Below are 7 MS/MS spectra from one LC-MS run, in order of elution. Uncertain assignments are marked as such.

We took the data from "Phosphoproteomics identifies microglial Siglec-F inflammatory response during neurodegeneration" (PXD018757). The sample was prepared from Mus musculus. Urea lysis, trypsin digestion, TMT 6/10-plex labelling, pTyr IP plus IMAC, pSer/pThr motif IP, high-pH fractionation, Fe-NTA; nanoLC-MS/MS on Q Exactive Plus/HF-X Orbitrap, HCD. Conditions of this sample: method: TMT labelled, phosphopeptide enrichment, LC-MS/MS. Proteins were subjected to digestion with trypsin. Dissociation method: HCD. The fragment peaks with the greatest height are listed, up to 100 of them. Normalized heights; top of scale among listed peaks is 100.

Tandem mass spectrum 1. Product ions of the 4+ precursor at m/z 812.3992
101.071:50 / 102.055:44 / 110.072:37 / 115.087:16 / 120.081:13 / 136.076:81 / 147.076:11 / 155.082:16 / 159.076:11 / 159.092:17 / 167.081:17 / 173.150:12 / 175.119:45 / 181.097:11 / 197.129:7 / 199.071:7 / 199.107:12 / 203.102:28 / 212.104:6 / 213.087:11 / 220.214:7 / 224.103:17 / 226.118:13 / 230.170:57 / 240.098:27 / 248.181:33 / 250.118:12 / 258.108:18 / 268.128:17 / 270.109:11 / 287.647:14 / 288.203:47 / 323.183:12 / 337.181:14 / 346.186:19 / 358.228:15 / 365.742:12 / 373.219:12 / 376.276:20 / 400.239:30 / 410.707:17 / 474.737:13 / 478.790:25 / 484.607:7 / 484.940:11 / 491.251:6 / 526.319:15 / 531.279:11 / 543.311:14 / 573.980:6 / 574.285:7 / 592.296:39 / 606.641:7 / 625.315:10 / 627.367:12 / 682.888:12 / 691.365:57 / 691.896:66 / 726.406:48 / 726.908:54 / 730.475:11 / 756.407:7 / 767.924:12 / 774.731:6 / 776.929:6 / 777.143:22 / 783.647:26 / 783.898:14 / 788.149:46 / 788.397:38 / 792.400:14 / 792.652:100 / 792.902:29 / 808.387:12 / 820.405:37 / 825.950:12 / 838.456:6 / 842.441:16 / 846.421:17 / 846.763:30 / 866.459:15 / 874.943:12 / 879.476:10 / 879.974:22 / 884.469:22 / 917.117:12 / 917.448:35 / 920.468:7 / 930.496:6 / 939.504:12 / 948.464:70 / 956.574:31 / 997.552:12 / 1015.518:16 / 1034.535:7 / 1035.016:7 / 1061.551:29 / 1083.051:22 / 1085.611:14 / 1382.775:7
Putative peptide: (+229.16)-NM(+15.99)TVEQLLTGS(+79.97)PTS(+79.97)PTVEPEK(+229.16)PTR 80% or (+229.16)-NM(+15.99)TVEQLLT(+79.97)GSPTS(+79.97)PTVEPEK(+229.16)PTR 15%
Localization is not certain.
Organism: Mus musculus; Observed mass: 3245.568 Da
Fragment ions (first sequence):
| m/z | ion |
|---|---|
| 101.07 | Q immonium |
| 102.06 | E immonium |
| 175.12 | y1 |
| 230.17 | cleaved tag |
| 365.74 | y4++ |
| 373.22 | y3 |
| 478.79 | y6++ |
| 491.25 | b2 |
| 543.31 | y7++ |
| 574.29 | b3-H2O |
| 592.30 | b3 |
| 627.37 | b4-CH4SO |
| 682.89 | y10-H2O++ |
| 691.37 | b4 |
| 691.90 | y10++ |
| 726.41 | y11-H3PO4++ |
| 726.91 | y11-H3PO4++ M+1 |
| 730.48 | y4 |
| 756.41 | b5-CH4SO |
| 776.93 | y12-H3PO4++ |
| 820.41 | b5 |
| 884.47 | b6-CH4SO |
| 920.47 | a6 |
| 948.46 | b6 |
| 956.57 | y6 |
| 997.55 | b7-CH4SO |
| 1061.55 | b7 |
| 1085.61 | y7 |
| 1382.78 | y10 |

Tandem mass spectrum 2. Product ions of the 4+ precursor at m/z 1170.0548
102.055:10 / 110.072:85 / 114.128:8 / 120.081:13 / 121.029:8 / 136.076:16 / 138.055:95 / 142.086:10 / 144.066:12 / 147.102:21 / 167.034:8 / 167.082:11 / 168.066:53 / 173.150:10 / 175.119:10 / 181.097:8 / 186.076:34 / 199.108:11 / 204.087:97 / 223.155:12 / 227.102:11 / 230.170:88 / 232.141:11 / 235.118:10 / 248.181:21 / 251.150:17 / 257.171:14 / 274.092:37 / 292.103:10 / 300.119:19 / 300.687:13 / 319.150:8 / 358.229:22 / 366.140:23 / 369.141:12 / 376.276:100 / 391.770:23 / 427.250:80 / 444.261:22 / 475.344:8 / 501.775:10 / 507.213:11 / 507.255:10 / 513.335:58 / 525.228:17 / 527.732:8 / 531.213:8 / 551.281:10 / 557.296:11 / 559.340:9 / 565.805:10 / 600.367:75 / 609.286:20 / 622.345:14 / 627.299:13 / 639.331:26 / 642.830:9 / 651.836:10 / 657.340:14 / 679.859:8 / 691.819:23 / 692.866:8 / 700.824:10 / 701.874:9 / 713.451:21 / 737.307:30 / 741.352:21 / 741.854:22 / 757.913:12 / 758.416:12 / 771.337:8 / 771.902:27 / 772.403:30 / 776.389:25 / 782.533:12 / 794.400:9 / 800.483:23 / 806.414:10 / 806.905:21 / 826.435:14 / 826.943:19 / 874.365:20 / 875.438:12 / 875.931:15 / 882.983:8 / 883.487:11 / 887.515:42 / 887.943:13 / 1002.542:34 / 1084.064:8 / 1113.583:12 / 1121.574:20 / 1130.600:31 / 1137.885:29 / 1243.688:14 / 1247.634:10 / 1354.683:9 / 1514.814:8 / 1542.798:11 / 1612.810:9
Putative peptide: (+229.16)-QS(+79.97)PDHPTLGASVLHITENGPTEVDYS(+79.97)PSDIQDSSLSHK(+229.16) 95%
Modified residues: a TMT 6/10/11-plex tag on the N-terminus, phosphorylation on S2, phosphorylation on S26 and a TMT 6/10/11-plex tag on K38; Organism: Mus musculus; Observed mass: 4676.190 Da
Fragment ions:
| m/z | ion |
|---|---|
| 102.06 | E immonium |
| 110.07 | H immonium |
| 136.08 | Y immonium |
| 181.10 | int(PT-H2O) |
| 199.11 | int(PT) |
| 223.16 | int(LH-CO) |
| 230.17 | cleaved tag |
| 235.12 | int(HP) |
| 251.15 | int(LH) |
| 257.17 | y2++ |
| 300.12 | int(PSD) |
| 300.69 | y3++ |
| 358.23 | b1 |
| 376.28 | y1 |
| 427.25 | b2-H3PO4 |
| 444.26 | y6++ |
| 501.78 | y7++ |
| 507.21 | b2-H2O |
| 513.34 | y2 |
| 525.23 | b2 |
| 527.73 | b7-H2O++ |
| 557.30 | y8-NH3++ |
| 565.81 | y8++ |
| 600.37 | y3 |
| 622.35 | y9++ |
| 639.33 | b4-H3PO4 |
| 651.84 | b11-H3PO4++ |
| 679.86 | y10++ |
| 691.82 | b11-H2O++ |
| 700.82 | b11++ |
| 713.45 | y4 |
| 737.31 | b4 |
| 741.35 | b12-H2O++ |
| 741.85 | b12-H2O++ M+1 |
| 757.91 | b13-H3PO4++ |
| 758.42 | b13-H3PO4++ M+1 |
| 771.90 | y12++ |
| 772.40 | y12++ M+1 |
| 776.39 | b5-H3PO4 |
| 800.48 | y5 |
| 806.41 | y13-H3PO4++ |
| 806.91 | b13++ |
| 826.44 | b14-H3PO4++ |
| 826.94 | b14-H3PO4++ M+1 |
| 874.37 | b5 |
| 875.44 | b14++ |
| 882.98 | b15-H3PO4++ |
| 883.49 | b15-H3PO4++ M+1 |
| 887.52 | y6 |
| 887.94 | y14-H3PO4++ |
| 1002.54 | y7 |
| 1113.58 | y8-NH3 |
| 1130.60 | y8 |
| 1243.69 | y9 |
| 1514.81 | b13-H3PO4 |
| 1542.80 | y12 |

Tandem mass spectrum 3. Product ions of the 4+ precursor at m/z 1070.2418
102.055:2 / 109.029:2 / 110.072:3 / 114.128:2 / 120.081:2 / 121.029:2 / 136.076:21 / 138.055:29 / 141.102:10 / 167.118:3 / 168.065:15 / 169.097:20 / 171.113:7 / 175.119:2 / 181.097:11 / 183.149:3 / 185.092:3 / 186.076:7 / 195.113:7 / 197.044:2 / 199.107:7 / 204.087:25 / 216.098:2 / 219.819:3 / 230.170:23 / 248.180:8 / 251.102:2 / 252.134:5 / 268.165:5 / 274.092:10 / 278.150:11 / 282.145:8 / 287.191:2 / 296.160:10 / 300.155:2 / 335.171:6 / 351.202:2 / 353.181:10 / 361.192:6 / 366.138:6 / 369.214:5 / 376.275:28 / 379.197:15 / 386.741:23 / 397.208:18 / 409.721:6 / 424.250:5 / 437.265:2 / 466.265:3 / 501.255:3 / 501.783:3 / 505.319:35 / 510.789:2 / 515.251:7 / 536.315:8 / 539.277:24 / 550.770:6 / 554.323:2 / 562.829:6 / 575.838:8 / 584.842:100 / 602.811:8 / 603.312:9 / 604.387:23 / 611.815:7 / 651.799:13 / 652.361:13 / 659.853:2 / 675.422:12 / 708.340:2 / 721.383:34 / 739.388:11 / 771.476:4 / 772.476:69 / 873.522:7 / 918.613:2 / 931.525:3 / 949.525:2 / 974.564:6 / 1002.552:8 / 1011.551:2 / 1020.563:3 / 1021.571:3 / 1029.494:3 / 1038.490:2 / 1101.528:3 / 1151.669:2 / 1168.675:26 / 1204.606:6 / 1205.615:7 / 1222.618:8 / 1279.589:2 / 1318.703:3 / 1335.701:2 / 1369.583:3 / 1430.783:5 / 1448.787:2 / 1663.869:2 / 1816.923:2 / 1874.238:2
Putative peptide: (+229.16)-GHDLS(+79.97)PLASDILTNTSGSM(+15.99)DEGDDY(+79.97)LPPTTPAVEK(+229.16) 30% or (+229.16)-GHDLS(+79.97)PLASDILTNTS(+79.97)GSM(+15.99)DEGDDYLPPTTPAVEK(+229.16) 20% or (+229.16)-GHDLS(+79.97)PLASDILTNTSGS(+79.97)M(+15.99)DEGDDYLPPTTPAVEK(+229.16) 20% or (+229.16)-GHDLS(+79.97)PLASDILT(+79.97)NTSGSM(+15.99)DEGDDYLPPTTPAVEK(+229.16) 15%
Localization is not certain.
Organism: Mus musculus; Observed mass: 4276.938 Da
Fragment ions (first sequence):
| m/z | ion |
|---|---|
| 102.06 | E immonium |
| 110.07 | H immonium |
| 136.08 | Y immonium |
| 141.10 | int(PA-CO) |
| 167.12 | int(PP-CO) |
| 169.10 | int(PA) |
| 171.11 | int(AV) |
| 181.10 | int(PT-H2O) |
| 195.11 | int(PP) |
| 199.11 | int(PT) |
| 216.10 | int(TN) |
| 230.17 | cleaved tag |
| 268.17 | int(PAV) |
| 278.15 | int(PPT-H2O) |
| 282.15 | int(PTT-H2O) |
| 287.19 | b1 |
| 296.16 | int(PPT) |
| 300.16 | int(PTT) |
| 361.19 | b5-H3PO4++ |
| 369.21 | int(PLAS) |
| 376.28 | y1 |
| 386.74 | y5++ |
| 397.21 | int(PPTT) |
| 409.72 | b6-H3PO4++ |
| 424.25 | b2 |
| 437.27 | y6++ |
| 466.27 | b7-H3PO4++ |
| 501.78 | b8-H3PO4++ |
| 505.32 | y2 |
| 515.25 | b7++ |
| 536.32 | y8++ |
| 539.28 | b3 |
| 550.77 | b8++ |
| 575.84 | y9-H2O++ |
| 584.84 | y9++ |
| 602.81 | b10-H3PO4++ |
| 603.31 | b10-H3PO4++ M+1 |
| 604.39 | y3 |
| 651.80 | b10++ |
| 652.36 | b4 |
| 675.42 | y4 |
| 708.34 | b11++ |
| 721.38 | b5-H3PO4 |
| 772.48 | y5 |
| 873.52 | y6 |
| 931.53 | b7-H3PO4 |
| 974.56 | y7 |
| 1002.55 | b8-H3PO4 |
| 1029.49 | b7 |
| 1038.49 | b18++ |
| 1168.68 | y9 |
| 1204.61 | b10-H3PO4 |
| 1205.62 | b10-H3PO4 M+1 |
| 1430.78 | b12-H3PO4 |

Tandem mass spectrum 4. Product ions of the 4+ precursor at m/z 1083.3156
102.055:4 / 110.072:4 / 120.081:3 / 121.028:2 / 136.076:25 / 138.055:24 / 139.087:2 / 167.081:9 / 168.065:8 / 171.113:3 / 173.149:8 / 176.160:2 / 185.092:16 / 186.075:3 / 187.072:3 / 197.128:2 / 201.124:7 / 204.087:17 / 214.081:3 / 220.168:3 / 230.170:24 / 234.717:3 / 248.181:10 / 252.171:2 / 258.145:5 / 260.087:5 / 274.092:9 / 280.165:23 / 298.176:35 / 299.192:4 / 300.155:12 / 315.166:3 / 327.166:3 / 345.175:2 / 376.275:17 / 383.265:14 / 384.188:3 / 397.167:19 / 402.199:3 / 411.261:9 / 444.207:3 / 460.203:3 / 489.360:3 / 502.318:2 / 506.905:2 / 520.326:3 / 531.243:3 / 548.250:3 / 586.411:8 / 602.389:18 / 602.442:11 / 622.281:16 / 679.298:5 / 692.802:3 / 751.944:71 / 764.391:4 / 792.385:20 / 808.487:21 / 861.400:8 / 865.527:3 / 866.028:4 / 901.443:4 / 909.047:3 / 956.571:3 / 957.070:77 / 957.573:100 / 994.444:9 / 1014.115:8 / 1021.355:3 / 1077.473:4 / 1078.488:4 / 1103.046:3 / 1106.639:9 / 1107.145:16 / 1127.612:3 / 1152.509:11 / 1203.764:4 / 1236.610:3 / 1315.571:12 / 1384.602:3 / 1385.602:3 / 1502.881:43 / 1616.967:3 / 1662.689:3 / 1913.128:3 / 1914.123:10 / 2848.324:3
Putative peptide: (+229.16)-S(+79.97)PQGLSDTGYSSDGISGSLGEIPSLIPSDEK(+229.16)DLLK(+229.16) 90%
Modified residues: a TMT 6/10/11-plex tag on the N-terminus, phosphorylation on S1, a TMT 6/10/11-plex tag on K31 and a TMT 6/10/11-plex tag on K35; Organism: Mus musculus; Observed mass: 4329.233 Da
Fragment ions:
| m/z | ion |
|---|---|
| 102.06 | E immonium |
| 136.08 | Y immonium |
| 167.08 | int(PS-H2O) |
| 171.11 | int(GL) |
| 185.09 | int(PS) |
| 187.07 | int(GE) |
| 201.12 | int(LS) |
| 230.17 | cleaved tag |
| 258.15 | int(GLS) |
| 260.09 | int(SDG) |
| 280.17 | int(IPS-H2O) |
| 298.18 | int(IPS) |
| 300.16 | int(LGE) |
| 315.17 | int(GISG) |
| 345.18 | int(ISGS) |
| 376.28 | y1 |
| 397.17 | b1 |
| 411.26 | int(IPSL) |
| 489.36 | y2 |
| 602.39 | y6++ |
| 602.44 | y3 |
| 622.28 | b3 |
| 679.30 | b4 |
| 751.94 | y9++ |
| 764.39 | a5 |
| 792.39 | b5 |
| 808.49 | y10++ |
| 861.40 | b6-H2O |
| 901.44 | int(PSDEK(+229.16)D) |
| 957.07 | y13++ |
| 957.57 | y13++ M+1 |
| 994.44 | b7 |
| 1077.47 | b8-H2O |
| 1106.64 | y16++ |
| 1107.15 | y16++ M+1 |
| 1152.51 | b9 |
| 1203.76 | y6 |
| 1315.57 | b10 |
| 1384.60 | b11-H2O |
| 1385.60 | b11-H2O M+1 |
| 1502.88 | y9 |
| 1913.13 | y13 |

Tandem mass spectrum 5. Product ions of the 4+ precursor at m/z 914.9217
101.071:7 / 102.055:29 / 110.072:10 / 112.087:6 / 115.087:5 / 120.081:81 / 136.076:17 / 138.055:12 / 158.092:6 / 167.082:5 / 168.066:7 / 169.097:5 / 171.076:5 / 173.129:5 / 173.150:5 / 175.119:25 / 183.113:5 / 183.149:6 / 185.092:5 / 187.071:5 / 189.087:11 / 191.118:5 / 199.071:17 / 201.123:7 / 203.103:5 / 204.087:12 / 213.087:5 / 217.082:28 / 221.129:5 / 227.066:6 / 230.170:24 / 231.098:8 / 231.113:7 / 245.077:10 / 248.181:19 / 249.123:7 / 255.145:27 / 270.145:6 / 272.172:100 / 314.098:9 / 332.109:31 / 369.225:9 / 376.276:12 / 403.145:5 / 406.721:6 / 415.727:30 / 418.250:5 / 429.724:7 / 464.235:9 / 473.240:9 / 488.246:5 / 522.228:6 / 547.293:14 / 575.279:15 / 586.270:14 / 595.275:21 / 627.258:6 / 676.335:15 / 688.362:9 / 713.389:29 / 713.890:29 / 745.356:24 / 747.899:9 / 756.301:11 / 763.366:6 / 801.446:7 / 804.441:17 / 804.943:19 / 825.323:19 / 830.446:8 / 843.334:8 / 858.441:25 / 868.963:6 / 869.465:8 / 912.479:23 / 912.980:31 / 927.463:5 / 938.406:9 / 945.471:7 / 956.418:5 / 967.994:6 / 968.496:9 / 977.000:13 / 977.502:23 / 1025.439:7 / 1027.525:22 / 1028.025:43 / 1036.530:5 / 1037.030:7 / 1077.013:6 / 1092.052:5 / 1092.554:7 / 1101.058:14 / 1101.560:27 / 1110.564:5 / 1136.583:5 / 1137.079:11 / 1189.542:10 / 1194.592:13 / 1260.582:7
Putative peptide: (+229.16)-STEES(+79.97)LSEDAFTESELS(+79.97)PIREELLSSEPR 80% or (+229.16)-S(+79.97)TEESLSEDAFTESELS(+79.97)PIREELLSSEPR 15%
Localization is not certain.
Organism: Mus musculus; Observed mass: 3655.658 Da
Fragment ions (first sequence):
| m/z | ion |
|---|---|
| 102.06 | E immonium |
| 112.09 | R-NH3 immonium |
| 120.08 | F immonium |
| 158.09 | y1-NH3 |
| 173.13 | int(LS-CO) |
| 175.12 | y1 |
| 183.11 | int(LS-H2O) |
| 187.07 | int(DA) |
| 189.09 | int(SE-CO) |
| 199.07 | int(SE-H2O) |
| 201.12 | int(LS) |
| 203.10 | int(TE-CO) |
| 213.09 | int(TE-H2O) |
| 217.08 | int(SE) |
| 221.13 | int(FT-CO) |
| 227.07 | int(ED-H2O) |
| 230.17 | cleaved tag |
| 231.10 | int(TE) |
| 231.11 | int(FT-H2O) |
| 245.08 | int(ED) |
| 249.12 | int(FT) |
| 255.15 | y2-NH3 |
| 272.17 | y2 |
| 314.10 | int(SED-H2O) |
| 332.11 | int(SED) |
| 403.15 | int(SEDA) |
| 418.25 | b2 |
| 488.25 | y4 |
| 547.29 | b3 |
| 575.28 | y5 |
| 676.34 | b4 |
| 688.36 | y6 |
| 713.39 | y12++ |
| 713.89 | y12++ M+1 |
| 745.36 | b5-H3PO4 |
| 747.90 | y13-H3PO4++ |
| 801.45 | y7 |
| 804.44 | y14-H3PO4++ |
| 804.94 | y14-H3PO4++ M+1 |
| 825.32 | b5-H2O |
| 843.33 | b5 |
| 858.44 | b6-H3PO4 |
| 868.96 | y15-H3PO4++ |
| 869.47 | y15-H3PO4++ M+1 |
| 912.48 | y8-H2O |
| 938.41 | b6-H2O |
| 945.47 | b7-H3PO4 |
| 956.42 | b6 |
| 977.00 | y17-H3PO4++ |
| 977.50 | y17-H3PO4++ M+1 |
| 1025.44 | b7-H2O |
| 1027.53 | y18-H3PO4++ |
| 1028.03 | y18-H3PO4++ M+1 |
| 1101.06 | y19-H3PO4++ |
| 1101.56 | y19-H3PO4++ M+1 |
| 1136.58 | y20-H3PO4++ |
| 1137.08 | y20-H3PO4++ M+1 |
| 1189.54 | b9-H3PO4 |
| 1260.58 | b10-H3PO4 |

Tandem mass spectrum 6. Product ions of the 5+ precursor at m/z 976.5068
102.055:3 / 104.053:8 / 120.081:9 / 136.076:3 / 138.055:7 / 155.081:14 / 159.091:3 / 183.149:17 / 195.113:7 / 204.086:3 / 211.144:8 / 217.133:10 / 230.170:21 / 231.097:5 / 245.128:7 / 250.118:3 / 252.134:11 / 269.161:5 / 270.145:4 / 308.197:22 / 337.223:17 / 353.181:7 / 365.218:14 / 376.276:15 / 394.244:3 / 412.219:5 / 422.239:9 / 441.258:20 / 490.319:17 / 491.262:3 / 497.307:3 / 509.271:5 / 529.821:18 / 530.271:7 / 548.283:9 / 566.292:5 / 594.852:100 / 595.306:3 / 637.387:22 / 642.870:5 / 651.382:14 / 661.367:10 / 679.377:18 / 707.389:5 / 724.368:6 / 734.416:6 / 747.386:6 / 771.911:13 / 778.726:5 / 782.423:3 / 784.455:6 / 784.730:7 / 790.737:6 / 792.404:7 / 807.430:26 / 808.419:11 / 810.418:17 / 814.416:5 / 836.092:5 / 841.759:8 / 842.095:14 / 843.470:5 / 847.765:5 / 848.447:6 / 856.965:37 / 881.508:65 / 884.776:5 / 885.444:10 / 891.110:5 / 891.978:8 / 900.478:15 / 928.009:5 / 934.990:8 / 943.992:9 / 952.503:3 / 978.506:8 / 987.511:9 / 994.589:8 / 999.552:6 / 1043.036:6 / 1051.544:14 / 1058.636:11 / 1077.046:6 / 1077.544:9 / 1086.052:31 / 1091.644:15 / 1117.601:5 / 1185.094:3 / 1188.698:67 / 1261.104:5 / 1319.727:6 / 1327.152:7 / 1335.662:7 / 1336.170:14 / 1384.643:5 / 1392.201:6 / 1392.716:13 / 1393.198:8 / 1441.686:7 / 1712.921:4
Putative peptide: (+229.16)-SQQQK(+229.16)PEEEAVSSSQS(+79.97)PTATEIPGPLGSGLMPPLPFFNK(+229.16) 85% or (+229.16)-SQQQK(+229.16)PEEEAVSSS(+79.97)QSPTATEIPGPLGSGLMPPLPFFNK(+229.16) 5%
Localization is not certain.
Modified residues: a TMT 6/10/11-plex tag on the N-terminus, a TMT 6/10/11-plex tag on K5, phosphorylation on S16 and a TMT 6/10/11-plex tag on K39; Organism: Mus musculus; Observed mass: 4877.498 Da
Fragment ions (first sequence):
| m/z | ion |
|---|---|
| 102.06 | E immonium |
| 104.05 | M immonium |
| 120.08 | F immonium |
| 155.08 | int(PG) |
| 183.15 | int(IP-CO) |
| 195.11 | int(PP) |
| 211.14 | int(IP) |
| 217.13 | int(PF-CO) |
| 230.17 | cleaved tag |
| 231.10 | int(TE) |
| 245.13 | int(PF) |
| 252.13 | int(PGP) |
| 270.15 | int(PTA) |
| 308.20 | int(PPL) |
| 365.22 | int(IPGP) |
| 376.28 | y1 |
| 412.22 | int(PLGSG) |
| 422.24 | int(PGPLG) |
| 441.26 | y5++ |
| 490.32 | y2 |
| 509.27 | int(PGPLGS) |
| 529.82 | b5++ |
| 594.85 | y8++ |
| 637.39 | y3 |
| 642.87 | b7++ |
| 707.39 | b8++ |
| 771.91 | b9++ |
| 784.46 | y4 |
| 807.43 | b10++ |
| 848.45 | b11-NH3++ |
| 856.97 | b11++ |
| 881.51 | y5 |
| 900.48 | b12++ |
| 934.99 | b13-H2O++ |
| 943.99 | b13++ |
| 978.51 | b14-H2O++ |
| 987.51 | b14++ |
| 994.59 | y6 |
| 999.55 | y17++ |
| 1043.04 | b15-NH3++ |
| 1051.54 | b15++ |
| 1058.64 | b5 |
| 1086.05 | b16-H3PO4++ |
| 1091.64 | y7 |
| 1185.09 | b18-H3PO4++ |
| 1188.70 | y8 |
| 1261.10 | b19-NH3++ |
| 1319.73 | y9 |
| 1335.66 | b21-H3PO4++ |
| 1336.17 | b21-H3PO4++ M+1 |
| 1384.64 | b21++ |
| 1392.20 | b22-H3PO4++ |
| 1712.92 | b11 |

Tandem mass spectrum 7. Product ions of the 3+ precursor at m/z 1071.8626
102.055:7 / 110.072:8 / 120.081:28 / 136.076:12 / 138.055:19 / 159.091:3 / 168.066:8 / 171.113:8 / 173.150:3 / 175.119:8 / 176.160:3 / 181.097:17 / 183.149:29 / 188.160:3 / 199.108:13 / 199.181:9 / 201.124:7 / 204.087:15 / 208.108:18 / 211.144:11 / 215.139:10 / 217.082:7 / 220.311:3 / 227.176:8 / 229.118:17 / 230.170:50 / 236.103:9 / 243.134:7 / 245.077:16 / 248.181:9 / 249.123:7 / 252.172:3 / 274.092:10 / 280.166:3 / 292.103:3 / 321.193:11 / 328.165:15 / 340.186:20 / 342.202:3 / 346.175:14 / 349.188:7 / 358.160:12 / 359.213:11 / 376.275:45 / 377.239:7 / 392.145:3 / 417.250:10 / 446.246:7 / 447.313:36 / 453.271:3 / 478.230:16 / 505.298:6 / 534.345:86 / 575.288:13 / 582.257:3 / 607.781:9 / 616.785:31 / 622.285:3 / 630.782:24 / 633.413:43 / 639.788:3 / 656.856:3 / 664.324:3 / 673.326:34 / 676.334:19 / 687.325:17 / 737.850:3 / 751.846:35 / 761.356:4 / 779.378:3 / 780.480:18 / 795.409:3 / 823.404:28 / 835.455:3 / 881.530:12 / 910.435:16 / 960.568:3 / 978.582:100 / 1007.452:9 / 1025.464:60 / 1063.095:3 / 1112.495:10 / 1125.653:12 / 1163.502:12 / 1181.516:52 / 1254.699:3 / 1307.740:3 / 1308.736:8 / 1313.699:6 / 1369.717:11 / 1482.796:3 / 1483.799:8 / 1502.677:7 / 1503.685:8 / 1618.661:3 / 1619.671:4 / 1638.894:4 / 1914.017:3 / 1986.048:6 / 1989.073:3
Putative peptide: (+229.16)-ESETFSDSS(+79.97)PIEIIDEFPTFVSAK(+229.16) 99%
Modified residues: a TMT 6/10/11-plex tag on the N-terminus, phosphorylation on S9 and a TMT 6/10/11-plex tag on K24; Organism: Mus musculus; Observed mass: 3212.566 Da
Fragment ions:
| m/z | ion |
|---|---|
| 102.06 | E immonium |
| 120.08 | F immonium |
| 171.11 | int(PT-CO) |
| 181.10 | int(PT-H2O) |
| 183.15 | int(PI-CO) |
| 199.11 | int(PT) |
| 199.18 | int(II-CO) |
| 201.12 | int(ID-CO) |
| 211.14 | int(PI) |
| 215.14 | int(IE-CO) |
| 217.08 | int(SE) |
| 227.18 | int(II) |
| 229.12 | int(ID) |
| 230.17 | cleaved tag |
| 243.13 | int(IE) |
| 245.08 | int(DE) |
| 249.12 | int(TF) |
| 328.17 | int(FPT-H2O) |
| 340.19 | int(PIE) |
| 342.20 | int(IID) |
| 346.18 | int(FPT) |
| 358.16 | int(IDE) |
| 359.21 | b1 |
| 376.28 | y1 |
| 392.15 | int(DEF) |
| 446.25 | b2 |
| 447.31 | y2 |
| 453.27 | int(PIEI) |
| 534.35 | y3 |
| 575.29 | b3 |
| 633.41 | y4 |
| 676.33 | b4 |
| 780.48 | y5 |
| 795.41 | a5 |
| 823.40 | b5 |
| 881.53 | y6 |
| 910.44 | b6 |
| 960.57 | y7-H2O |
| 978.58 | y7 |
| 1007.45 | b7-H2O |
| 1025.46 | b7 |
| 1112.50 | b8 |
| 1125.65 | y8 |
| 1181.52 | b9-H3PO4 |
| 1254.70 | y9 |
| 1369.72 | y10 |
| 1482.80 | y11 |
| 1618.66 | b12 |
| 1619.67 | b12 M+1 |